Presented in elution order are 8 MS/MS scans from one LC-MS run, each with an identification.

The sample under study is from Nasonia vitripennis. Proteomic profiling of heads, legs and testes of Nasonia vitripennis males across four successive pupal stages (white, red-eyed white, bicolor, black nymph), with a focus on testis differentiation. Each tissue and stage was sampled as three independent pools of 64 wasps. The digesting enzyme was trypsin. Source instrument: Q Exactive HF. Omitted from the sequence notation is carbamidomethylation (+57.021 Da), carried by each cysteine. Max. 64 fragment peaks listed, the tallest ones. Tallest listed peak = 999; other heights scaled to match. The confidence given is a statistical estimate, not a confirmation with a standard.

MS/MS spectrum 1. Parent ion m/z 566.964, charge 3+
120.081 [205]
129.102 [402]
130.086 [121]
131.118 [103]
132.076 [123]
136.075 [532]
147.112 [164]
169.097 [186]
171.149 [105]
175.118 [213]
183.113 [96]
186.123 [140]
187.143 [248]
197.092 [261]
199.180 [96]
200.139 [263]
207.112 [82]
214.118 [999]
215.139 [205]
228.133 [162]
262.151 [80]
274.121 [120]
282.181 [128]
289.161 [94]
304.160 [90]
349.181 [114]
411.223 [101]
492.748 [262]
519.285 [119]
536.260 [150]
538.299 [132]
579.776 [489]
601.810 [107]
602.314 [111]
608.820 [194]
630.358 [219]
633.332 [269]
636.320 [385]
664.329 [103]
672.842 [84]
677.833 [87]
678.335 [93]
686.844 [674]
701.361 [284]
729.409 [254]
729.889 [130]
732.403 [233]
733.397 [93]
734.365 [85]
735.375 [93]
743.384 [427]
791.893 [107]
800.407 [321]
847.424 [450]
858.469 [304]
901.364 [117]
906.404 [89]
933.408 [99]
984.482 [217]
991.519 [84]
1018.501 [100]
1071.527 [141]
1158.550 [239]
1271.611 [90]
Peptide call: VNITLSSHDVNGLSSR
Confidence: 99%
Elemental formula: C70H119N23O26
Matched intensity: 58%
From protein: 4a-hydroxytetrahydrobiopterin dehydratase (A0A7M7Q4K9)
Precursor neutral mass: 1697.870 Da
Residues the ladder does not order: G12-L13
Fragment matches:
120.081 [205] = unassigned
129.102 [402] = unassigned
130.086 [121] = unassigned
131.118 [103] = unassigned
132.076 [123] = unassigned
136.075 [532] = unassigned
147.112 [164] = unassigned
169.097 [186] = unassigned
171.149 [105] = unassigned
175.118 [213] = y1+
183.113 [96] = unassigned
186.123 [140] = a2+
187.143 [248] = internal IT-CO
197.092 [261] = b2-NH3+
199.180 [96] = unassigned
200.139 [263] = internal NI-CO
207.112 [82] = unassigned
214.118 [999] = b2+
215.139 [205] = internal IT
228.133 [162] = internal NI
262.151 [80] = y2+
274.121 [120] = unassigned
282.181 [128] = unassigned
289.161 [94] = unassigned
304.160 [90] = unassigned
349.181 [114] = y3+
411.223 [101] = b4-NH3+
492.748 [262] = y9++
519.285 [119] = y5+
536.260 [150] = y10++
538.299 [132] = unassigned
579.776 [489] = y11++
601.810 [107] = unassigned
602.314 [111] = unassigned
608.820 [194] = unassigned
630.358 [219] = unassigned
633.332 [269] = y6+
636.320 [385] = y12++
664.329 [103] = unassigned
672.842 [84] = unassigned
677.833 [87] = y13-H2O++
678.335 [93] = y13-NH3++
686.844 [674] = y13++
701.361 [284] = unassigned
729.409 [254] = unassigned
729.889 [130] = unassigned
732.403 [233] = y7+
733.397 [93] = unassigned
734.365 [85] = unassigned
735.375 [93] = unassigned
743.384 [427] = y14++
791.893 [107] = y15-NH3++
800.407 [321] = y15++
847.424 [450] = y8+
858.469 [304] = unassigned
901.364 [117] = unassigned
906.404 [89] = unassigned
933.408 [99] = unassigned
984.482 [217] = y9+
991.519 [84] = unassigned
1018.501 [100] = unassigned
1071.527 [141] = y10+
1158.550 [239] = y11+
1271.611 [90] = unassigned

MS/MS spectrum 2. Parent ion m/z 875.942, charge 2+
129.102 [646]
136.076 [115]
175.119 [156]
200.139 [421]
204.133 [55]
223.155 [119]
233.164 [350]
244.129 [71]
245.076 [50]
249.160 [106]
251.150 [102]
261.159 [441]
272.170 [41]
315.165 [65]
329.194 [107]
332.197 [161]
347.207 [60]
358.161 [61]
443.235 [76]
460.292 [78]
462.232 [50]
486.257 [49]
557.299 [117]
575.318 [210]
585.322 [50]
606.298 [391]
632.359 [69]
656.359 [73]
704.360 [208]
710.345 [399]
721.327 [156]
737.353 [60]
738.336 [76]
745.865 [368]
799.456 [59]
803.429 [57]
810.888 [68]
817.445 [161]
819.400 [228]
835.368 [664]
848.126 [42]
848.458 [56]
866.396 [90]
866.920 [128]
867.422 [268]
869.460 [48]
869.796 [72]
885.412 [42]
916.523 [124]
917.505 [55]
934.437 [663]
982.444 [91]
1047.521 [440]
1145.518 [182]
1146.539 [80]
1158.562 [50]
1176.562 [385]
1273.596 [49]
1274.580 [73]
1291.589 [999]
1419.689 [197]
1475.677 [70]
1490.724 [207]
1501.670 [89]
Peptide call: IFAKDELVNDYNGPR
Confidence: 99%
Elemental formula: C78H119N21O25
Matched intensity: 75%
From protein: Protein disulfide-isomerase (A0A7M7G183)
Precursor neutral mass: 1749.869 Da
Residues the ladder does not order: none
Fragment matches:
129.102 [646] = unassigned
136.076 [115] = imm. Y
175.119 [156] = y1+
200.139 [421] = internal AK
204.133 [55] = unassigned
223.155 [119] = unassigned
233.164 [350] = a2+
244.129 [71] = internal KD
245.076 [50] = internal DE
249.160 [106] = unassigned
251.150 [102] = unassigned
261.159 [441] = b2+
272.170 [41] = y2+
315.165 [65] = internal AKD
329.194 [107] = y3+
332.197 [161] = b3+
347.207 [60] = internal FAK
358.161 [61] = internal DEL
443.235 [76] = y4+
460.292 [78] = b4+
462.232 [50] = internal FAKD
486.257 [49] = internal KDEL
557.299 [117] = unassigned
575.318 [210] = b5+
585.322 [50] = unassigned
606.298 [391] = y5+
632.359 [69] = unassigned
656.359 [73] = unassigned
704.360 [208] = b6+
710.345 [399] = y12++
721.327 [156] = y6+
737.353 [60] = y13-NH3++
738.336 [76] = unassigned
745.865 [368] = y13++
799.456 [59] = unassigned
803.429 [57] = unassigned
810.888 [68] = y14-NH3++
817.445 [161] = b7+
819.400 [228] = y14++
835.368 [664] = y7+
848.126 [42] = unassigned
848.458 [56] = unassigned
866.396 [90] = unassigned
866.920 [128] = unassigned
867.422 [268] = prec-NH3++
869.460 [48] = unassigned
869.796 [72] = unassigned
885.412 [42] = unassigned
916.523 [124] = unassigned
917.505 [55] = unassigned
934.437 [663] = y8+
982.444 [91] = unassigned
1047.521 [440] = y9+
1145.518 [182] = unassigned
1146.539 [80] = unassigned
1158.562 [50] = y10-H2O+
1176.562 [385] = y10+
1273.596 [49] = unassigned
1274.580 [73] = unassigned
1291.589 [999] = y11+
1419.689 [197] = y12+
1475.677 [70] = unassigned
1490.724 [207] = y13+
1501.670 [89] = unassigned

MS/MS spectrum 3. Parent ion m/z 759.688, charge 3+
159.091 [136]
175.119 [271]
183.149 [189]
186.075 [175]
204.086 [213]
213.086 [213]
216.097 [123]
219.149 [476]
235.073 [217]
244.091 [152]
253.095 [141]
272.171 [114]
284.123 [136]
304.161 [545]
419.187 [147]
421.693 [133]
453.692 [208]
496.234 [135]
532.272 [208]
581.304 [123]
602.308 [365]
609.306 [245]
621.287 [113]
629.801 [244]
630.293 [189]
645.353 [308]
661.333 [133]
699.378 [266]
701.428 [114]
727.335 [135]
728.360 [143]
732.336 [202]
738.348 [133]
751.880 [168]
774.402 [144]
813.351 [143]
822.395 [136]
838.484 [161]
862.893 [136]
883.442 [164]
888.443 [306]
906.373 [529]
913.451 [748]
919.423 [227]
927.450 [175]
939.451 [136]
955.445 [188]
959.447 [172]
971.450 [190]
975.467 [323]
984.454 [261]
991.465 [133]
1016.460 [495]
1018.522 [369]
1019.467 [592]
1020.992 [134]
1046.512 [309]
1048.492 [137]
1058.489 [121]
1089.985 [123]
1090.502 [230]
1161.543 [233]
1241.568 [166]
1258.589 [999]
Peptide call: GSSVHYQM(+15.99)IPDASNELIDER
Confidence: 99%
Elemental formula: C95H149N27O36S
Matched intensity: 40%
From protein: Isoleucine--tRNA ligase, cytoplasmic (100119155, A0A7M7GD49)
Precursor neutral mass: 2276.042 Da
Residues the ladder does not order: G1-M8
Fragment matches:
159.091 [136] = unassigned
175.119 [271] = y1+
183.149 [189] = unassigned
186.075 [175] = unassigned
204.086 [213] = unassigned
213.086 [213] = unassigned
216.097 [123] = unassigned
219.149 [476] = unassigned
235.073 [217] = unassigned
244.091 [152] = unassigned
253.095 [141] = unassigned
272.171 [114] = unassigned
284.123 [136] = internal PDA
304.161 [545] = y2+
419.187 [147] = y3+
421.693 [133] = unassigned
453.692 [208] = b8++
496.234 [135] = unassigned
532.272 [208] = y4+
581.304 [123] = unassigned
602.308 [365] = unassigned
609.306 [245] = unassigned
621.287 [113] = y11-NH3++
629.801 [244] = y11++
630.293 [189] = unassigned
645.353 [308] = y5+
661.333 [133] = unassigned
699.378 [266] = unassigned
701.428 [114] = unassigned
727.335 [135] = unassigned
728.360 [143] = unassigned
732.336 [202] = unassigned
738.348 [133] = unassigned
751.880 [168] = unassigned
774.402 [144] = y6+
813.351 [143] = unassigned
822.395 [136] = unassigned
838.484 [161] = unassigned
862.893 [136] = unassigned
883.442 [164] = unassigned
888.443 [306] = y7+
906.373 [529] = b8+
913.451 [748] = unassigned
919.423 [227] = unassigned
927.450 [175] = unassigned
939.451 [136] = unassigned
955.445 [188] = unassigned
959.447 [172] = unassigned
971.450 [190] = unassigned
975.467 [323] = y8+
984.454 [261] = unassigned
991.465 [133] = a9+
1016.460 [495] = unassigned
1018.522 [369] = unassigned
1019.467 [592] = b9+
1020.992 [134] = unassigned
1046.512 [309] = y9+
1048.492 [137] = unassigned
1058.489 [121] = y18-NH3++
1089.985 [123] = unassigned
1090.502 [230] = unassigned
1161.543 [233] = y10+
1241.568 [166] = y11-NH3+
1258.589 [999] = y11+

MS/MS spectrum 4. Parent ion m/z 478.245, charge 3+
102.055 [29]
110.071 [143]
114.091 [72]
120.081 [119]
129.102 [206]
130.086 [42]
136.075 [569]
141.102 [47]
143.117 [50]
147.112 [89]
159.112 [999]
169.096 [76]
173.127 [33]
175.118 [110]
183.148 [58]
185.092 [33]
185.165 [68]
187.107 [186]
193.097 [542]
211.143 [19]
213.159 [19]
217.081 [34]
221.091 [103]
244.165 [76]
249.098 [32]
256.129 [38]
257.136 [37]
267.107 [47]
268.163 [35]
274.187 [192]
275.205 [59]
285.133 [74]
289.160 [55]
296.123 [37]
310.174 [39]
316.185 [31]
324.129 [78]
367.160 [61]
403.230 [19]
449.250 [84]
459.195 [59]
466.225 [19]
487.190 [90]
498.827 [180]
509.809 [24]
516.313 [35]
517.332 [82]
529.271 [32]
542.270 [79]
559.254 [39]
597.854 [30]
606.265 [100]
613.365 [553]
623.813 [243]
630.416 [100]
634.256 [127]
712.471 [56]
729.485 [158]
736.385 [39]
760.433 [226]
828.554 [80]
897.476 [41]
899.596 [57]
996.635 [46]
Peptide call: SVYGEHFPIEVR
Confidence: 99%
Elemental formula: C66H97N17O19
Matched intensity: 56%
From protein: Signal transducer and activator of transcription (100121885, A0A7M7QWY5)
Precursor neutral mass: 1431.713 Da
Residues the ladder does not order: S1-V2, Y3-E5
Fragment matches:
102.055 [29] = imm. E
110.071 [143] = imm. H
114.091 [72] = unassigned
120.081 [119] = imm. F
129.102 [206] = unassigned
130.086 [42] = unassigned
136.075 [569] = imm. Y
141.102 [47] = unassigned
143.117 [50] = unassigned
147.112 [89] = unassigned
159.112 [999] = a2+
169.096 [76] = b2-H2O+
173.127 [33] = unassigned
175.118 [110] = y1+
183.148 [58] = internal PI-CO
185.092 [33] = unassigned
185.165 [68] = unassigned
187.107 [186] = b2+
193.097 [542] = unassigned
211.143 [19] = internal PI
213.159 [19] = unassigned
217.081 [34] = unassigned
221.091 [103] = unassigned
244.165 [76] = unassigned
249.098 [32] = internal EH-H2O
256.129 [38] = unassigned
257.136 [37] = unassigned
267.107 [47] = internal EH
268.163 [35] = unassigned
274.187 [192] = y2+
275.205 [59] = unassigned
285.133 [74] = internal HF
289.160 [55] = unassigned
296.123 [37] = unassigned
310.174 [39] = unassigned
316.185 [31] = unassigned
324.129 [78] = internal GEH
367.160 [61] = unassigned
403.230 [19] = y3+
449.250 [84] = y7++
459.195 [59] = unassigned
466.225 [19] = unassigned
487.190 [90] = internal YGEH
498.827 [180] = unassigned
509.809 [24] = unassigned
516.313 [35] = y4+
517.332 [82] = unassigned
529.271 [32] = unassigned
542.270 [79] = unassigned
559.254 [39] = unassigned
597.854 [30] = unassigned
606.265 [100] = unassigned
613.365 [553] = y5+
623.813 [243] = y10++
630.416 [100] = unassigned
634.256 [127] = unassigned
712.471 [56] = unassigned
729.485 [158] = unassigned
736.385 [39] = unassigned
760.433 [226] = y6+
828.554 [80] = unassigned
897.476 [41] = unassigned
899.596 [57] = unassigned
996.635 [46] = unassigned
Likely co-fragmented peptide: GYESPAVVILEKK/3 at m/z 478.27, with 147.112 is y1+ | 221.091 is b2+ | 275.205 is y2+ | 517.332 is y4+ | 630.416 is y5+ | 729.485 is y6+ | 828.554 is y7+ | 899.596 is y8+

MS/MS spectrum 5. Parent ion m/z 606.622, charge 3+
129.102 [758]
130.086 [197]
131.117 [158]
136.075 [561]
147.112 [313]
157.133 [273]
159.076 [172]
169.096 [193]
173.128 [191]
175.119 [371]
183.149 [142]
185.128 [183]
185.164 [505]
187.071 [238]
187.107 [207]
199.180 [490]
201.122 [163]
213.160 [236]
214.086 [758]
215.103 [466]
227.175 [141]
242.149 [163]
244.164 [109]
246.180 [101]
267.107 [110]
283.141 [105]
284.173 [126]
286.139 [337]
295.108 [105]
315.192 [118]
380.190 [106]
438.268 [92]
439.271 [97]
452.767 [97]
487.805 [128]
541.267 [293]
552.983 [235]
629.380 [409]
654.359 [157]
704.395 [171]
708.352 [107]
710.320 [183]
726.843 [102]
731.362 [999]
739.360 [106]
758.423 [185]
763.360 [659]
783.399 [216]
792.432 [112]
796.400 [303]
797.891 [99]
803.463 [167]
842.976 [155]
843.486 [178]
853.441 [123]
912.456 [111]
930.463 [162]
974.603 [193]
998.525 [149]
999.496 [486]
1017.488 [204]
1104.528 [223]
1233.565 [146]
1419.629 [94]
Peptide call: VDALGEESSFELGAEHK
Confidence: 99%
Elemental formula: C78H120N20O30
Matched intensity: 32%
From protein: Nucleolar protein 58 (100117102, A0A7M7G379)
Precursor neutral mass: 1816.844 Da
Residues the ladder does not order: V1-D2, G5-E6, G13-E15
Fragment matches:
129.102 [758] = y1-H2O+
130.086 [197] = y1-NH3+
131.117 [158] = unassigned
136.075 [561] = unassigned
147.112 [313] = y1+
157.133 [273] = unassigned
159.076 [172] = unassigned
169.096 [193] = unassigned
173.128 [191] = unassigned
175.119 [371] = unassigned
183.149 [142] = unassigned
185.128 [183] = unassigned
185.164 [505] = unassigned
187.071 [238] = unassigned
187.107 [207] = a2+
199.180 [490] = unassigned
201.122 [163] = unassigned
213.160 [236] = unassigned
214.086 [758] = unassigned
215.103 [466] = b2+
227.175 [141] = unassigned
242.149 [163] = internal ALG
244.164 [109] = unassigned
246.180 [101] = unassigned
267.107 [110] = unassigned
283.141 [105] = unassigned
284.173 [126] = y2+
286.139 [337] = b3+
295.108 [105] = unassigned
315.192 [118] = unassigned
380.190 [106] = unassigned
438.268 [92] = unassigned
439.271 [97] = unassigned
452.767 [97] = unassigned
487.805 [128] = unassigned
541.267 [293] = y5+
552.983 [235] = unassigned
629.380 [409] = unassigned
654.359 [157] = y6+
704.395 [171] = unassigned
708.352 [107] = unassigned
710.320 [183] = y13++
726.843 [102] = unassigned
731.362 [999] = unassigned
739.360 [106] = unassigned
758.423 [185] = unassigned
763.360 [659] = unassigned
783.399 [216] = y7+
792.432 [112] = unassigned
796.400 [303] = unassigned
797.891 [99] = unassigned
803.463 [167] = unassigned
842.976 [155] = unassigned
843.486 [178] = unassigned
853.441 [123] = unassigned
912.456 [111] = y8-H2O+
930.463 [162] = y8+
974.603 [193] = unassigned
998.525 [149] = unassigned
999.496 [486] = y9-H2O+
1017.488 [204] = y9+
1104.528 [223] = y10+
1233.565 [146] = y11+
1419.629 [94] = y13+

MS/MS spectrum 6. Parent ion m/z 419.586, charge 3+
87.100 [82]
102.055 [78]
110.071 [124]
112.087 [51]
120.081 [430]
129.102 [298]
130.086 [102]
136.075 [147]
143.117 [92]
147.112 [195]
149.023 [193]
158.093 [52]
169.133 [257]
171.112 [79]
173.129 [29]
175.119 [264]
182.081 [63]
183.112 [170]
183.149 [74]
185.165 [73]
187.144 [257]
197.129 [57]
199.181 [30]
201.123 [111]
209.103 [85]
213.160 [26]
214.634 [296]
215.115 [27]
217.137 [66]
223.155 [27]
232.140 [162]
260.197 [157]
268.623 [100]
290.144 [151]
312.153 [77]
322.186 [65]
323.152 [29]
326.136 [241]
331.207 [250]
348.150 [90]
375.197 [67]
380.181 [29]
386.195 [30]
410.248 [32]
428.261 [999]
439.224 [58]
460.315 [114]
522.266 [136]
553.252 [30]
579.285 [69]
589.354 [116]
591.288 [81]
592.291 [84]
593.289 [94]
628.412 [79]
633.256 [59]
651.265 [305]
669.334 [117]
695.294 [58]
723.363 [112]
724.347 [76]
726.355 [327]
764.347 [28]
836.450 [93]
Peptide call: VKEPTLESILK
Confidence: 90%
Elemental formula: C57H101N13O18
Matched intensity: 16%
From protein: diphthine methyl ester synthase (100120480, A0A7M7M255)
Precursor neutral mass: 1255.736 Da
Residues the ladder does not order: V1-L6
Fragment matches:
87.100 [82] = unassigned
102.055 [78] = imm. E
110.071 [124] = unassigned
112.087 [51] = unassigned
120.081 [430] = unassigned
129.102 [298] = y1-H2O+
130.086 [102] = y1-NH3+
136.075 [147] = unassigned
143.117 [92] = unassigned
147.112 [195] = y1+
149.023 [193] = unassigned
158.093 [52] = unassigned
169.133 [257] = unassigned
171.112 [79] = unassigned
173.129 [29] = unassigned
175.119 [264] = unassigned
182.081 [63] = unassigned
183.112 [170] = unassigned
183.149 [74] = unassigned
185.165 [73] = unassigned
187.144 [257] = y3++
197.129 [57] = unassigned
199.181 [30] = unassigned
201.123 [111] = unassigned
209.103 [85] = unassigned
213.160 [26] = unassigned
214.634 [296] = unassigned
215.115 [27] = unassigned
217.137 [66] = unassigned
223.155 [27] = unassigned
232.140 [162] = unassigned
260.197 [157] = y2+
268.623 [100] = unassigned
290.144 [151] = unassigned
312.153 [77] = unassigned
322.186 [65] = unassigned
323.152 [29] = unassigned
326.136 [241] = unassigned
331.207 [250] = unassigned
348.150 [90] = unassigned
375.197 [67] = unassigned
380.181 [29] = unassigned
386.195 [30] = unassigned
410.248 [32] = unassigned
428.261 [999] = unassigned
439.224 [58] = unassigned
460.315 [114] = y4+
522.266 [136] = unassigned
553.252 [30] = unassigned
579.285 [69] = unassigned
589.354 [116] = y5+
591.288 [81] = unassigned
592.291 [84] = unassigned
593.289 [94] = unassigned
628.412 [79] = unassigned
633.256 [59] = unassigned
651.265 [305] = unassigned
669.334 [117] = unassigned
695.294 [58] = unassigned
723.363 [112] = unassigned
724.347 [76] = unassigned
726.355 [327] = unassigned
764.347 [28] = unassigned
836.450 [93] = unassigned
Likely co-fragmented peptide: IGFFAER/2 at m/z 420.22, with 171.112 is b2+ | 175.119 is y1+ | 375.197 is y3+ | 522.266 is y4+ | 669.334 is y5+ | 726.355 is y6+

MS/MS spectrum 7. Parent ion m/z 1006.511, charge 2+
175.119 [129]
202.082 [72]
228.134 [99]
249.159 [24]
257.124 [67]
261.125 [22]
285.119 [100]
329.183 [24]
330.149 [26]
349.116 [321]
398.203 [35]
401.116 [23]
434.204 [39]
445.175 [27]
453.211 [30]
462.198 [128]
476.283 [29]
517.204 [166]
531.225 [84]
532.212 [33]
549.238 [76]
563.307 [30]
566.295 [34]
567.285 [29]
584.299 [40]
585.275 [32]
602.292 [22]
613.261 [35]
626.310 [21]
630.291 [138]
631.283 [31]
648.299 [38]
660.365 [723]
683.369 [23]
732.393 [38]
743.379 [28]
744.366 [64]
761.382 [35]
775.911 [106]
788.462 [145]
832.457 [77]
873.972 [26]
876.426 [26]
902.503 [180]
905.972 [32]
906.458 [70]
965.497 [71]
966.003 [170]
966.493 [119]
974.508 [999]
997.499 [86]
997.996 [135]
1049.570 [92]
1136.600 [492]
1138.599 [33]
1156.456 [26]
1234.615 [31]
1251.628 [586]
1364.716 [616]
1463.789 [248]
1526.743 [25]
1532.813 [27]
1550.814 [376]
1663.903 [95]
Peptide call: SNM(+15.99)LSVIDSFNKPSTSLR
Confidence: 99%
Elemental formula: C85H142N24O30S
Matched intensity: 85%
From protein: Uncharacterized protein (A0A7M7Q3P4)
Precursor neutral mass: 2011.007 Da
Residues the ladder does not order: S1-N2, T15-L17
Fragment matches:
175.119 [129] = y1+
202.082 [72] = b2+
228.134 [99] = unassigned
249.159 [24] = unassigned
257.124 [67] = unassigned
261.125 [22] = internal M(+15.99)L
285.119 [100] = b3-CH4SO+
329.183 [24] = unassigned
330.149 [26] = unassigned
349.116 [321] = b3+
398.203 [35] = b4-CH4SO+
401.116 [23] = unassigned
434.204 [39] = a4+
445.175 [27] = b4-NH3+
453.211 [30] = unassigned
462.198 [128] = b4+
476.283 [29] = y4+
517.204 [166] = unassigned
531.225 [84] = b5-H2O+
532.212 [33] = b5-NH3+
549.238 [76] = b5+
563.307 [30] = y5+
566.295 [34] = unassigned
567.285 [29] = unassigned
584.299 [40] = b6-CH4SO+
585.275 [32] = unassigned
602.292 [22] = unassigned
613.261 [35] = unassigned
626.310 [21] = y11++
630.291 [138] = b6-H2O+
631.283 [31] = b6-NH3+
648.299 [38] = b6+
660.365 [723] = y6+
683.369 [23] = unassigned
732.393 [38] = y13++
743.379 [28] = b7-H2O+
744.366 [64] = b7-NH3+
761.382 [35] = b7+
775.911 [106] = y14++
788.462 [145] = y7+
832.457 [77] = y15++
873.972 [26] = y16-CH4SO++
876.426 [26] = unassigned
902.503 [180] = y8+
905.972 [32] = y16++
906.458 [70] = unassigned
965.497 [71] = unassigned
966.003 [170] = unassigned
966.493 [119] = unassigned
974.508 [999] = prec-CH4SO++
997.499 [86] = prec-H2O++
997.996 [135] = prec-NH3++
1049.570 [92] = y9+
1136.600 [492] = y10+
1138.599 [33] = unassigned
1156.456 [26] = unassigned
1234.615 [31] = y11-NH3+
1251.628 [586] = y11+
1364.716 [616] = y12+
1463.789 [248] = y13+
1526.743 [25] = unassigned
1532.813 [27] = y14-H2O+
1550.814 [376] = y14+
1663.903 [95] = y15+

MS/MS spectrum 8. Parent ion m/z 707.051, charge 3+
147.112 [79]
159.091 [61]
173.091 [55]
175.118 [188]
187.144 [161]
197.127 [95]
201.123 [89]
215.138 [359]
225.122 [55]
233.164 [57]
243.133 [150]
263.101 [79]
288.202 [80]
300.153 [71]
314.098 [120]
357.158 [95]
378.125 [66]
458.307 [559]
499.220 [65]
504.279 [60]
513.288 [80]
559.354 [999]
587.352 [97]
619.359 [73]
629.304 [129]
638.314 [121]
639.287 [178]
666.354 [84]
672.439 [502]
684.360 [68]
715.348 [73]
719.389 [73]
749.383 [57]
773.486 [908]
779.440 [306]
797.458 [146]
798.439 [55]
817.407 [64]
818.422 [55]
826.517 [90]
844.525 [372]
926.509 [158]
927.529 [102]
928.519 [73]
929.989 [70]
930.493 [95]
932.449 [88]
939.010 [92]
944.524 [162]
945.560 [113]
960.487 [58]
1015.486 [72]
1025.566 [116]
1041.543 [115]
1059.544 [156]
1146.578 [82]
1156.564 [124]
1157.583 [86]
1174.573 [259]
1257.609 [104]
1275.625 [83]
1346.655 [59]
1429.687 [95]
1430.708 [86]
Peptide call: ELGIRDIFDDTATLTGILR
Confidence: 99%
Elemental formula: C93H155N25O31
Matched intensity: 75%
From protein: Serpin domain-containing protein (A0A7M7H4H3)
Precursor neutral mass: 2118.131 Da
Residues the ladder does not order: E1-L2, I4-D6, G16-I17
Fragment matches:
147.112 [79] = unassigned
159.091 [61] = unassigned
173.091 [55] = internal TA
175.118 [188] = y1+
187.144 [161] = unassigned
197.127 [95] = unassigned
201.123 [89] = unassigned
215.138 [359] = a2+
225.122 [55] = b2-H2O+
233.164 [57] = unassigned
243.133 [150] = b2+
263.101 [79] = internal FD
288.202 [80] = y2+
300.153 [71] = b3+
314.098 [120] = unassigned
357.158 [95] = unassigned
378.125 [66] = unassigned
458.307 [559] = y4+
499.220 [65] = unassigned
504.279 [60] = unassigned
513.288 [80] = unassigned
559.354 [999] = y5+
587.352 [97] = unassigned
619.359 [73] = unassigned
629.304 [129] = b11-H2O++
638.314 [121] = b11++
639.287 [178] = unassigned
666.354 [84] = b6-H2O+
672.439 [502] = y6+
684.360 [68] = b6+
715.348 [73] = b13-H2O++
719.389 [73] = unassigned
749.383 [57] = unassigned
773.486 [908] = y7+
779.440 [306] = b7-H2O+
797.458 [146] = b7+
798.439 [55] = unassigned
817.407 [64] = unassigned
818.422 [55] = unassigned
826.517 [90] = y8-H2O+
844.525 [372] = y8+
926.509 [158] = b8-H2O+
927.529 [102] = unassigned
928.519 [73] = unassigned
929.989 [70] = y17-H2O++
930.493 [95] = y17-NH3++
932.449 [88] = unassigned
939.010 [92] = y17++
944.524 [162] = b8+
945.560 [113] = y9+
960.487 [58] = unassigned
1015.486 [72] = unassigned
1025.566 [116] = unassigned
1041.543 [115] = b9-H2O+
1059.544 [156] = b9+
1146.578 [82] = a10+
1156.564 [124] = b10-H2O+
1157.583 [86] = unassigned
1174.573 [259] = b10+
1257.609 [104] = b11-H2O+
1275.625 [83] = b11+
1346.655 [59] = b12+
1429.687 [95] = b13-H2O+
1430.708 [86] = unassigned